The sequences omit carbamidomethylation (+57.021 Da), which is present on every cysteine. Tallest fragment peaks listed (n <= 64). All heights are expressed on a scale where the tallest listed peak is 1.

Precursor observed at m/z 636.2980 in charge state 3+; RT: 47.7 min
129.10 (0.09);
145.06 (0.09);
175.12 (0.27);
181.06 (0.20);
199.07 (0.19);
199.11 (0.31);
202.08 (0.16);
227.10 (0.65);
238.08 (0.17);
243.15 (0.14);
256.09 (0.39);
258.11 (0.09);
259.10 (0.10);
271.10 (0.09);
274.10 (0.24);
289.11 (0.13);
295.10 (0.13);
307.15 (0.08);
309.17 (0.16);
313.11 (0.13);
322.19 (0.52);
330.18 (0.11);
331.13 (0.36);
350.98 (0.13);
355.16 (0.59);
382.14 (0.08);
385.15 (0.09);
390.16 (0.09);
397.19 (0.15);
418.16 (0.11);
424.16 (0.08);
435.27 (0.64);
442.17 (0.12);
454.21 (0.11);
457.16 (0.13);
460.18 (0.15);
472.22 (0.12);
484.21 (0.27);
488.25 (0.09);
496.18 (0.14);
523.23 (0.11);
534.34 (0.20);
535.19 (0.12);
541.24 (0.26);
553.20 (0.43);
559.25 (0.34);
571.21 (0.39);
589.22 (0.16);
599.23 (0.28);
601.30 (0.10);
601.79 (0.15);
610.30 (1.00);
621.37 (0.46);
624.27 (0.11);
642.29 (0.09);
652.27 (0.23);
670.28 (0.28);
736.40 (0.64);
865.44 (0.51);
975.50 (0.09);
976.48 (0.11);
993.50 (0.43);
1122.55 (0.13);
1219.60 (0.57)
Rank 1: [+42.0106]-SSGGSGGGVPEQEDSVLFR, probability 0.99
Mods: acetylation on the N-terminus
Formula: C79H123N23O32
Precursor mass error: +0.9 ppm
Cleavages seen: 14 of 18
Source protein: Survival motor neuron protein (SMN1, Q16637)
Location: 4-22
Protein's organism: Homo sapiens
Neutral mass: 1905.872 Da
Residues the ladder does not order: S1-G3
Annotation: int. SG at 145.06, y1 at 175.12, b2-H2O at 199.07, int. PE-CO at 199.11, int. SGG at 202.08, int. PE at 227.10, b3-H2O at 256.09, int. EQ at 258.11, int. GGSG at 259.10, b3 at 274.10, int. SGGS at 289.11, b4-H2O at 313.11, y2 at 322.19, b4 at 331.13, int. PEQ at 355.16, a5 at 390.16, b5 at 418.16, y3 at 435.27, b6-H2O at 457.16, int. PEQE at 484.21, y8-H2O^2 at 488.25, y4 at 534.34, b8-H2O at 571.21, b8 at 589.22, int. PEQED at 599.23, y10-H2O^2 at 601.30, y10-NH3^2 at 601.79, y10^2 at 610.30, y5 at 621.37, b9-H2O at 670.28, y6 at 736.40, y7 at 865.44, y8-H2O at 975.50, y8-NH3 at 976.48, y8 at 993.50, y9 at 1122.55, y10 at 1219.60

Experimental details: The analysed material came from Homo sapiens. Dissociation method: HCD.